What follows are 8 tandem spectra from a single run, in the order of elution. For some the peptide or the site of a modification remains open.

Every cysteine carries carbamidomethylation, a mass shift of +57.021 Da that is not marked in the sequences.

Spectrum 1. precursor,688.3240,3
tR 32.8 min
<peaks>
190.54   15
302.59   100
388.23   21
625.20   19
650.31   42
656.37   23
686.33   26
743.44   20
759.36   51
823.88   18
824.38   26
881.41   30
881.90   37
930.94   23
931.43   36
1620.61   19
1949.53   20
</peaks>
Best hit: TTVDEFAPTRCPNADAAAR
Estimated probability: 90%
What each peak is: y4+ (388.23); y12++ (650.31); y14++ (759.36); y15++ (823.88); y16++ (881.41); y17++ (930.94); y15++ M+1 (824.38)

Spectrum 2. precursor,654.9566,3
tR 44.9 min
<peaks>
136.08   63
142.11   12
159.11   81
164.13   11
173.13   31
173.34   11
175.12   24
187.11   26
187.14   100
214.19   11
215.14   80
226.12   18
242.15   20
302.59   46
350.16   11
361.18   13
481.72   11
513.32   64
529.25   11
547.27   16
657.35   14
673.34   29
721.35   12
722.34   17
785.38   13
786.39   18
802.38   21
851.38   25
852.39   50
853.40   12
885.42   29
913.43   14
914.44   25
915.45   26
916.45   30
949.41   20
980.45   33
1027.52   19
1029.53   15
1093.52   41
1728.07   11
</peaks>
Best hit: SVYSSTM(ox)ELM(ox)ECPQIR
Estimated probability: 90%
What each peak is: y1+ (175.12); y4+ (513.32); y5+ (673.34); y6+ (802.38); y7+ (949.41); b2+ (187.11); b3+ (350.16); y7-CH4SO+ (885.42); a2+ (159.11); immonium Y (136.08)

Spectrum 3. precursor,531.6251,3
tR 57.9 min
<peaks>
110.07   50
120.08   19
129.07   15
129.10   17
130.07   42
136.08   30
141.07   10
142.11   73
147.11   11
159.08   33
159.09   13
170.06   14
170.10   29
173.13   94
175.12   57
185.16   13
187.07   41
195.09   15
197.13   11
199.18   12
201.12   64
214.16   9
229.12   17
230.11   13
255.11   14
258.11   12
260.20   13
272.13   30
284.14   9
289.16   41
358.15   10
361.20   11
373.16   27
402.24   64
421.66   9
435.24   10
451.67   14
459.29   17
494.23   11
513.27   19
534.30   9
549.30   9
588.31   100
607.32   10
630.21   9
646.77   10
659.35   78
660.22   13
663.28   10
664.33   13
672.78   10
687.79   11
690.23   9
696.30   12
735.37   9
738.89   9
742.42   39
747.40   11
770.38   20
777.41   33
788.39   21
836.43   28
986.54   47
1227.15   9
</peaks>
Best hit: VEQLHPFPWAQLK
Estimated probability: 99%
What each peak is: y1+ (147.11); y2+ (260.20); y4+ (459.29); y6+ (742.42); y8+ (986.54); y12++ (747.40); b2+ (229.12); b5+ (607.32); y1-H2O+ (129.10); a2+ (201.12); immonium H (110.07); immonium F (120.08); immonium W (159.09)

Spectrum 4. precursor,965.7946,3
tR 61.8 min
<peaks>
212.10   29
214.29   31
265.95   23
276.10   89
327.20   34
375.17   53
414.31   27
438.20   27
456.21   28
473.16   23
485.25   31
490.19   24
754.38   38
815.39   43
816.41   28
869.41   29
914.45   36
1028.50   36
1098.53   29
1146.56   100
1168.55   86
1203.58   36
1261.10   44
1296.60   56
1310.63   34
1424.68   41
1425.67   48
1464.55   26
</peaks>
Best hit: M(ox)QVDNPQETVEAIKQGEIDESLYSR
Estimated probability: 90%
What each peak is: y6+ (754.38); y7+ (869.41); y10+ (1168.55); y11+ (1296.60); y12+ (1424.68); y20++ (1146.56); y21++ (1203.58); y22++ (1261.10); y23++ (1310.63); b2+ (276.10); b3+ (375.17); b4+ (490.19); b2-CH4SO+ (212.10); b4-NH3+ (473.16); y12+ M+1 (1425.67)

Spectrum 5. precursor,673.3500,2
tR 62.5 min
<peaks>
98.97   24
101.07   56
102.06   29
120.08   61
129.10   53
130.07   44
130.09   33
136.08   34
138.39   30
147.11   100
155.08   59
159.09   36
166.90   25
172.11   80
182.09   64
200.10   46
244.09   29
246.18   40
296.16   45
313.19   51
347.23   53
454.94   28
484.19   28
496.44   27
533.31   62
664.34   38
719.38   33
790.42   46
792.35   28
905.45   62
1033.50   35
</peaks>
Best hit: QALQDAWWTVK
Estimated probability: 99%
What each peak is: y1+ (147.11); y2+ (246.18); y3+ (347.23); y4+ (533.31); y5+ (719.38); y6+ (790.42); y7+ (905.45); y8+ (1033.50); b2+ (200.10); b3+ (313.19); y1-H2O+ (129.10); y1-NH3+ (130.09); b2-H2O+ (182.09); b3-NH3+ (296.16); a1+ (101.07); a2+ (172.11); precursor-H2O++ (664.34); internal QD (244.09); immonium W (159.09)

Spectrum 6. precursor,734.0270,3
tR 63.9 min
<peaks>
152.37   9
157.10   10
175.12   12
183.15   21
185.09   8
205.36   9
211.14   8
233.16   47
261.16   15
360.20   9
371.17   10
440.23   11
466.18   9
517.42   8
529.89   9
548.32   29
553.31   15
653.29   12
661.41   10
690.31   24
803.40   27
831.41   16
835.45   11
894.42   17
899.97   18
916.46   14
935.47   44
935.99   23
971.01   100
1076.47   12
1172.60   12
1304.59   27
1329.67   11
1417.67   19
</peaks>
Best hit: TTPLPSWLTQEDYDIHQR
Estimated probability: 90%
What each peak is: y1+ (175.12); y3+ (440.23); y4+ (553.31); y6+ (831.41); y10+ (1304.59); y11+ (1417.67); y14++ (894.42); b2-H2O+ (185.09)
Probable second peptide in the scan: FLAAEALRGEGGLLLNSEGQR, charge 3, m/z 734.39; its peaks: b2+ (261.16); y6+ (690.31); y7+ (803.40); b12+ (1172.60); y13+ (1329.67)

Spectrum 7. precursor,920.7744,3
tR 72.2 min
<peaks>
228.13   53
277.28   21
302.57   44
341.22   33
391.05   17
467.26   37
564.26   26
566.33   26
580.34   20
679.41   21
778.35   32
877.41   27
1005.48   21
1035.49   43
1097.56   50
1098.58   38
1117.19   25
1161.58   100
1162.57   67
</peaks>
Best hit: VQIVGSSFFQNAGTAAM(ox)GTVVDTQCR
Estimated probability: 60%
What each peak is: y4+ (564.26); y6+ (778.35); y7+ (877.41); y9+ (1035.49); b2+ (228.13); b3+ (341.22); b6-H2O+ (566.33)

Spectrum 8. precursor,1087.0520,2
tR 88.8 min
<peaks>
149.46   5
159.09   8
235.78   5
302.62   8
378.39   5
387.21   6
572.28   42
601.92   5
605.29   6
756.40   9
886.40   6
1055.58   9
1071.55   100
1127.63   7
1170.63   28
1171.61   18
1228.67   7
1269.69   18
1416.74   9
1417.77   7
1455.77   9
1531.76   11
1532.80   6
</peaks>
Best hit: GLGWDLDFVVPFAAIPENGR
Estimated probability: 90%
What each peak is: y5+ (572.28); y7+ (756.40); y10+ (1071.55); y11+ (1170.63); y12+ (1269.69); y13+ (1416.74); b8-H2O+ (886.40); immonium W (159.09)

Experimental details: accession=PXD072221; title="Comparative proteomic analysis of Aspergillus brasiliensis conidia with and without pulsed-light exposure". Material from Aspergillus brasiliensis CBS 101740 was analysed. Shotgun proteomics compared Aspergillus brasiliensis conidia exposed to a high-fluence pulsed-light treatment (xenon lamp) with untreated conidia, to assess molecular alterations such as oxidative damage. Four biological replicates per condition, label-free. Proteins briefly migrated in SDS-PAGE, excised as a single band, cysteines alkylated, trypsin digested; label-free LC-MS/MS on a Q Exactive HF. The sample: strain: CBS 101740; material: conidia; treatment: untreated control; dose: 0 J/cm2. Peptides were generated by digestion with trypsin. Instrument: Q Exactive HF.